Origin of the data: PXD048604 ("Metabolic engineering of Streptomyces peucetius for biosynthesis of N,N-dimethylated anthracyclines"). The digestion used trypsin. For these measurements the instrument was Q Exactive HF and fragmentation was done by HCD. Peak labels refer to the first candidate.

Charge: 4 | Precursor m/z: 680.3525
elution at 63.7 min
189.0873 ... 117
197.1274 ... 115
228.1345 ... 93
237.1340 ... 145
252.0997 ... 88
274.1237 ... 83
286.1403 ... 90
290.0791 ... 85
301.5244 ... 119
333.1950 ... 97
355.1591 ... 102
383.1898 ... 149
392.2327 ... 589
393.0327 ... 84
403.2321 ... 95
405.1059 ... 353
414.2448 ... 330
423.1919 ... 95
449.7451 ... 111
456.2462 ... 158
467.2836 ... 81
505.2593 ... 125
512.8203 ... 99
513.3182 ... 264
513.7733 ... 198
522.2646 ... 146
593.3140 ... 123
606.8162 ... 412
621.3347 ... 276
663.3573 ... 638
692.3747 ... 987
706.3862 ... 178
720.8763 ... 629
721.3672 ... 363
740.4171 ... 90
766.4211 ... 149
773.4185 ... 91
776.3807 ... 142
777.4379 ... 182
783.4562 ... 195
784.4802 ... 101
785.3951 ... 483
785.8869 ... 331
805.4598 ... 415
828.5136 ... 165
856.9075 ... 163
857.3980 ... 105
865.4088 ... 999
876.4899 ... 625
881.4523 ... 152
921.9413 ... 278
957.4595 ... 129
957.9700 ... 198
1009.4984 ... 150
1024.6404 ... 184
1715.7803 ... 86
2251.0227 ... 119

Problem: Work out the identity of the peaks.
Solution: {"414.2448": "y4", "513.3182": "y5", "783.4562": "y8", "392.2327": "y8²⁺", "449.7451": "y9²⁺", "513.7733": "y10²⁺", "606.8162": "y11²⁺", "663.3573": "y12²⁺", "720.8763": "y13²⁺", "785.3951": "y14²⁺", "865.4088": "y15²⁺", "921.9413": "y16²⁺", "957.4595": "y17²⁺", "237.1340": "b2", "522.2646": "b5", "621.3347": "b6", "692.3747": "b7", "805.4598": "b8", "403.2321": "b8²⁺", "876.4899": "b9", "766.4211": "y8-NH3", "881.4523": "y9-NH3", "1009.4984": "y10-NH3", "505.2593": "y10-NH3²⁺", "776.3807": "y14-H2O²⁺", "856.9075": "y15-NH3²⁺", "197.1274": "int(VP)", "274.1237": "int(IC[Carbamidomethyl])", "286.1403": "int(GID)", "290.0791": "int(C[Carbamidomethyl]E)", "405.1059": "int(C[Carbamidomethyl]ED)"}

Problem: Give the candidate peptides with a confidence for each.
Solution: VHGIDVALAIC[Carbamidomethyl]EDLWQDGGRVPAAR, 99%

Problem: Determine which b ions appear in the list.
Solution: b2, b5, b6, b7, b8 and b9.